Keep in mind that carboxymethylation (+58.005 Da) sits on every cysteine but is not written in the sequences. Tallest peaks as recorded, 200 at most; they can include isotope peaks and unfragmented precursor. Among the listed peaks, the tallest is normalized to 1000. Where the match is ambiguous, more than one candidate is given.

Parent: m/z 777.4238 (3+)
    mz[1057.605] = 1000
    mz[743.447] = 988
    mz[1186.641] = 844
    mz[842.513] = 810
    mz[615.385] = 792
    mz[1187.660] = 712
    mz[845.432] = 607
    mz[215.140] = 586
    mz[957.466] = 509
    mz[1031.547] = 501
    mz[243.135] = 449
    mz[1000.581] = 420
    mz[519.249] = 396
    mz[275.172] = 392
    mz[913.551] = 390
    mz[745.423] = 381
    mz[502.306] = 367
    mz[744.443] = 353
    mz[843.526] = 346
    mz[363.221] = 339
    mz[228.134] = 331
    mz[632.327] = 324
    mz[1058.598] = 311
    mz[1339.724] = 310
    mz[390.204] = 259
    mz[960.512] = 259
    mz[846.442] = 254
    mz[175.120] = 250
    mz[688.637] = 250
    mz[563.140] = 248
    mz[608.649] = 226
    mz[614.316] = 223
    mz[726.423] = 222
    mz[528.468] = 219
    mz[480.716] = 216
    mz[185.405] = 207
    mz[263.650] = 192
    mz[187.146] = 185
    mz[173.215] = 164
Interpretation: LEFELLSQAIEGSAVQLNLGAK (0.99)
Modified residues: none; Formula: C104H172N26O34; Matched intensity: 65%; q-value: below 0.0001; Protein: BPI fold containing family B member 1 (BPIFB1, A0A4X1T1S8)
Fragment annotation: 275.17 y3; 502.31 y5; 615.39 y6; 743.45 y7; 842.51 y8; 913.55 y9; 1000.58 y10; 1057.61 y11; 1186.64 y12; 243.14 b2; 390.20 b3; 519.25 b4; 632.33 b5; 745.42 b6; 960.51 b8; 1031.55 b9; 726.42 y7-NH3; 614.32 b5-H2O; 215.14 a2; 228.13 int VQ; 744.44 y7 iso1

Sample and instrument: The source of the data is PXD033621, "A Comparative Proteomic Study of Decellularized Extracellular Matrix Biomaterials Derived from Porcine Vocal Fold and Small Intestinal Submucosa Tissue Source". Organism of origin: Sus scrofa. Sample conditions: material: vocal fold; treatment: decellularized. Digestion was done with trypsin. The data come from Orbitrap Fusion.